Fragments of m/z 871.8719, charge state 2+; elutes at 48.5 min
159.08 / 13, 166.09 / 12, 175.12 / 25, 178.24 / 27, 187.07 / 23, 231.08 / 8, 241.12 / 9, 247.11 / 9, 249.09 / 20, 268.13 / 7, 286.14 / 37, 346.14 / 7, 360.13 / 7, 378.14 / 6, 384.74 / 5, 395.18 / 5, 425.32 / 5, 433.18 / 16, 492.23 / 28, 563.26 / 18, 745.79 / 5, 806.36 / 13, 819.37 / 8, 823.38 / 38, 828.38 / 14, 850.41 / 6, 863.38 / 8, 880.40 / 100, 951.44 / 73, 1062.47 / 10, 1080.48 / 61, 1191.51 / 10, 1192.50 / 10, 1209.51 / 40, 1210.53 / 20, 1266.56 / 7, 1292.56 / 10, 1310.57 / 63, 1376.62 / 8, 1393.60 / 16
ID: DAVM[Oxidation]TEEAGPYAGMER [0.99]
PTMs: oxidation on M4 | Backbone bonds with an ion: 11 of 15 | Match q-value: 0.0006 | Precursor neutral mass: 1741.729 Da
Matched peaks: {"175.12": "y1", "492.23": "y4", "563.26": "y5", "823.38": "y7", "880.40": "y8", "951.44": "y9", "1080.48": "y10", "1209.51": "y11", "1310.57": "y12", "187.07": "b2", "286.14": "b3", "433.18": "b4", "806.36": "y7-NH3", "863.38": "y8-NH3", "1062.47": "y10-H2O", "1191.51": "y11-H2O", "1192.50": "y11-NH3", "1292.56": "y12-H2O", "1393.60": "y13-CH4SO", "268.13": "b3-H2O", "159.08": "a2", "231.08": "internal M[Oxidation]T-H2O", "247.11": "internal VM[Oxidation]", "249.09": "internal M[Oxidation]T", "360.13": "internal M[Oxidation]TE-H2O", "378.14": "internal M[Oxidation]TE"}

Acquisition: The specimen is from Moorella thermoacetica ATCC 39073. Recorded for this sample: strain: ATCC 39073. Enzyme: trypsin. Precursors were fragmented using HCD; instrument: Orbitrap Fusion Lumos.